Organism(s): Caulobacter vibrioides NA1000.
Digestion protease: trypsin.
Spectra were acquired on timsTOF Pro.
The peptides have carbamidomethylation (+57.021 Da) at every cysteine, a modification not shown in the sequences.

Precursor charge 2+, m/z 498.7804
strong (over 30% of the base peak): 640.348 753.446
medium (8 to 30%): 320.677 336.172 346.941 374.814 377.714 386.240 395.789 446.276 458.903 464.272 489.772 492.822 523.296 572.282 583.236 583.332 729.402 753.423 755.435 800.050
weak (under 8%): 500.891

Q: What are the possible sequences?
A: DKLGHSLAR - high, 98%

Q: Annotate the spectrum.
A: [(320.677, "y6²⁺"), (446.276, "y4"), (489.772, "prec-H2O²⁺"), (583.332, "y5"), (640.348, "y6"), (753.446, "y7")]